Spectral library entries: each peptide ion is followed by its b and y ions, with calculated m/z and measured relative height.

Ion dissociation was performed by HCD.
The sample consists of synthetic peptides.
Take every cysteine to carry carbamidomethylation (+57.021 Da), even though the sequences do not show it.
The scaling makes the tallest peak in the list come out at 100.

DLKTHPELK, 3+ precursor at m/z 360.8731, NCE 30
147.113 46 (y(1))
229.118 10 (b(2))
243.650 87 (y(4)^2+)
260.197 66 (y(2))
298.164 4 (b(5)^2+)
312.179 13 (y(5)^2+)
346.690 1 (b(6)^2+)
357.213 6 (b(3))
362.703 15 (y(6)^2+)
389.239 19 (y(3))
411.211 13 (b(7)^2+)
426.751 29 (y(7)^2+)
458.261 10 (b(4))
483.293 3 (y(8)^2+)
486.292 100 (y(4))
595.320 21 (b(5))
623.351 13 (y(5))
724.399 25 (y(6))
821.415 3 (b(7))
852.494 3 (y(7))

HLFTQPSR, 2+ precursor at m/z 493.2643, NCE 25
175.119 7 (y(1))
251.150 72 (b(2))
359.204 7 (y(3))
398.219 7 (b(3))
424.735 1 (y(7)^2+)
487.262 4 (y(4))
499.266 1 (b(4))
588.310 18 (y(5))
627.325 3 (b(5))
735.378 100 (y(6))
848.462 29 (y(7))

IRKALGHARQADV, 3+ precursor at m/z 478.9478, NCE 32
118.086 13 (y(1))
233.113 10 (y(2))
270.192 4 (b(2))
388.748 43 (b(7)^2+)
398.707 21 (y(7)^2+)
424.267 6 (b(8)^2+)
427.217 5 (y(8)^2+)
469.325 4 (b(4))
502.317 8 (b(9)^2+)
566.346 8 (b(10)^2+)
582.409 6 (b(5))
583.325 2 (y(11)^2+)
588.310 6 (y(5))
601.865 19 (b(11)^2+)
639.430 17 (b(6))
659.379 100 (b(12)^2+)
796.406 4 (y(7))
853.427 5 (y(8))

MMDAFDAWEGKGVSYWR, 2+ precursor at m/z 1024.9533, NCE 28
175.119 19 (y(1))
263.088 5 (b(2))
361.198 18 (y(2))
378.115 38 (b(3))
449.152 31 (b(4))
524.262 6 (y(3))
596.221 6 (b(5))
611.294 53 (y(4))
669.833 25 (y(11)^2+)
710.362 10 (y(5))
711.248 32 (b(6))
727.347 18 (y(12)^2+)
767.383 74 (y(6))
782.285 26 (b(7))
800.881 32 (y(13)^2+)
836.399 76 (y(14)^2+)
893.913 59 (y(15)^2+)
895.478 19 (y(7))
952.500 100 (y(8))
959.433 13 (y(16)^2+)
968.364 17 (b(8))
1081.542 77 (y(9))
1097.407 23 (b(9))
1267.622 72 (y(10))
1282.523 4 (b(11))
1338.659 54 (y(11))
1438.613 11 (b(13))
1453.686 43 (y(12))
1600.754 13 (y(13))

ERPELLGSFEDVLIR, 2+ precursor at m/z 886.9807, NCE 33
175.119 72 (y(1))
286.151 49 (b(2))
288.203 6 (y(2))
401.287 6 (y(3))
500.355 100 (y(4))
512.246 18 (b(4))
615.382 15 (y(5))
625.330 6 (b(5))
637.307 13 (b(11)^2+)
686.841 4 (b(12)^2+)
738.414 7 (b(6))
743.383 3 (b(13)^2+)
744.425 18 (y(6))
795.436 3 (b(7))
799.925 1 (b(14)^2+)
822.459 67 (y(14)^2+)
882.468 4 (b(8))
891.493 4 (y(7))
978.525 6 (y(8))
1035.547 28 (y(9))
1148.631 18 (y(10))
1158.579 12 (b(10))
1261.715 16 (y(11))
1273.606 67 (b(11))
1372.674 9 (b(12))
1390.758 3 (y(12))
1485.758 12 (b(13))
1487.810 55 (y(13))
1598.842 13 (b(14))

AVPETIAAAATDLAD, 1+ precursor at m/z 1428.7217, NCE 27
397.208 9 (b(4))
498.256 12 (b(5))
611.340 33 (b(6))
676.315 7 (y(7))
682.377 50 (b(7))
747.352 12 (y(8))
753.414 76 (b(8))
818.389 16 (y(9))
824.451 100 (b(9))
895.488 63 (b(10))
996.536 27 (b(11))
1111.563 36 (b(12))
1224.647 29 (b(13))
1258.616 50 (y(13))
1295.684 19 (b(14))

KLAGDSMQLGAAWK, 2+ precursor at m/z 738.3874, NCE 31
147.113 100 (y(1))
242.186 18 (b(2))
313.223 18 (b(3))
333.192 64 (y(2))
404.229 36 (y(3))
475.266 9 (y(4))
485.272 36 (b(5))
501.258 18 (b(10)^2+)
532.288 55 (y(5))
582.279 9 (y(11)^2+)
617.798 9 (y(12)^2+)
645.372 27 (y(6))
773.430 18 (y(7))
831.403 27 (b(8))
904.471 9 (y(8))
944.487 18 (b(9))
991.503 36 (y(9))
1106.530 9 (y(10))
1143.583 45 (b(12))
1163.551 55 (y(11))
1234.589 100 (y(12))
1329.662 27 (b(13))
1347.673 36 (y(13))

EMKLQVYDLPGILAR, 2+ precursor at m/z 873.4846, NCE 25
175.119 8 (y(1))
359.240 21 (y(3))
389.185 14 (b(3))
502.269 43 (b(4))
626.398 64 (y(6))
630.328 33 (b(5))
729.396 37 (b(6))
739.482 54 (y(7))
743.443 44 (y(13)^2+)
808.963 25 (y(14)^2+)
854.509 38 (y(8))
892.460 10 (b(7))
1007.487 26 (b(8))
1017.573 100 (y(9))
1116.641 59 (y(10))
1120.571 28 (b(9))
1244.700 57 (y(11))
1357.784 38 (y(12))

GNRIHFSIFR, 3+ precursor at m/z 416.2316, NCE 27
175.119 11 (y(1))
289.662 57 (b(5)^2+)
322.187 14 (y(2))
328.173 15 (b(3))
335.190 6 (y(5)^2+)
363.196 24 (b(6)^2+)
403.719 12 (y(6)^2+)
406.712 15 (b(7)^2+)
435.271 28 (y(3))
441.257 13 (b(4))
460.261 2 (y(7)^2+)
463.254 3 (b(8)^2+)
522.303 100 (y(4))
538.312 4 (y(8)^2+)
578.316 51 (b(5))
595.333 2 (y(9)^2+)
669.372 52 (y(5))
806.431 1 (y(6))

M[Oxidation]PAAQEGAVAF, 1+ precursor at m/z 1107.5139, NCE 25
245.095 6 (b(2))
316.133 6 (b(3))
387.170 13 (b(4))
515.228 28 (b(5))
593.293 4 (y(6))
644.271 41 (b(6))
701.292 14 (b(7))
721.352 11 (y(7))
772.329 60 (b(8))
792.389 8 (y(8))
863.426 2 (y(9))
871.398 100 (b(9))
942.435 50 (b(10))
960.479 4 (y(10))

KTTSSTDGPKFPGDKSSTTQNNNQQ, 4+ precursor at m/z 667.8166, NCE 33
147.076 100 (y(1))
230.150 11 (b(2))
275.135 11 (y(2))
331.198 3 (b(3))
389.178 4 (y(3))
389.682 1 (b(8)^2+)
418.230 2 (b(4))
502.256 6 (b(10)^2+)
505.262 4 (b(5))
545.606 3 (b(16)^3+)
574.616 4 (b(17)^3+)
575.791 34 (b(11)^2+)
606.309 2 (b(6))
608.299 5 (b(18)^3+)
617.264 2 (y(5))
624.317 8 (b(12)^2+)
641.981 6 (b(19)^3+)
652.828 4 (b(13)^2+)
684.668 9 (b(20)^3+)
710.341 16 (b(14)^2+)
721.336 25 (b(7))
722.682 12 (b(21)^3+)
745.322 1 (y(6))
760.696 13 (b(22)^3+)
774.389 7 (b(15)^2+)
778.358 10 (b(8))
798.710 13 (b(23)^3+)
817.905 3 (b(16)^2+)
841.397 5 (b(24)^3+)
861.421 3 (b(17)^2+)
875.411 3 (b(9))
911.945 3 (b(18)^2+)
962.468 3 (b(19)^2+)
1003.505 5 (b(10))
1026.498 4 (b(20)^2+)
1083.519 3 (b(21)^2+)
1150.574 3 (b(11))
1197.562 2 (b(23)^2+)